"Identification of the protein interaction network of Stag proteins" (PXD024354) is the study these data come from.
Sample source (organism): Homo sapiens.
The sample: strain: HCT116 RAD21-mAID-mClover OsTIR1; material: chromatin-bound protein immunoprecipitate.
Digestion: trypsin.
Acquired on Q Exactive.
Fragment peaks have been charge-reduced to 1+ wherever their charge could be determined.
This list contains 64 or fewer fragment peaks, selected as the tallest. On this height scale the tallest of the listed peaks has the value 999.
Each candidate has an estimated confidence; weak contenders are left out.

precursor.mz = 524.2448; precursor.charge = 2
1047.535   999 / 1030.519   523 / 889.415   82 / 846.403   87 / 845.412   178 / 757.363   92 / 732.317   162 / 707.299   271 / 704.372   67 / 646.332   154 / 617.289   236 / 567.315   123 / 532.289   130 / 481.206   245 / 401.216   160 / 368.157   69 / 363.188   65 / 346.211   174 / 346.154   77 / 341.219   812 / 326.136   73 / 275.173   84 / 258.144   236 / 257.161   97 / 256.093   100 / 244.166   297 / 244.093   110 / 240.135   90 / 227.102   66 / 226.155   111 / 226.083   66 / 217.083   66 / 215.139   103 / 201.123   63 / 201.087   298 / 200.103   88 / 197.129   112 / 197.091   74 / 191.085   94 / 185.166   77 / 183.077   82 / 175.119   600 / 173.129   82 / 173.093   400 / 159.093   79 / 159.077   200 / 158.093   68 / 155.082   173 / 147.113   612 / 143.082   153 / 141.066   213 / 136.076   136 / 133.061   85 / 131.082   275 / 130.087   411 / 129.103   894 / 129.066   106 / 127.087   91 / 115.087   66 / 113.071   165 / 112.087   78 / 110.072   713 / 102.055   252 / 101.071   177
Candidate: GTDQNWAQK 0.99
PTMs: none | Share of listed intensity explained: 31% | Protein: Unconventional myosin-Vb (MYO5B, Q9ULV0) | Measured neutral mass: 1046.475 Da | Residues the ladder does not order: G1-T2, D3-Q4
Identified fragments:
m/z 101.071: Imm-Q
m/z 129.103: y1-H2O
m/z 130.087: y1-NH3
m/z 131.082: a2
m/z 141.066: b2-H2O
m/z 147.113: y1
m/z 159.077: b2
m/z 159.093: Imm-W
m/z 256.093: b3-H2O
m/z 257.161: y2-H2O
m/z 258.144: y2-NH3
m/z 275.173: y2
m/z 346.211: y3
m/z 532.289: y4
m/z 646.332: y5
m/z 757.363: y6-NH3
m/z 889.415: y7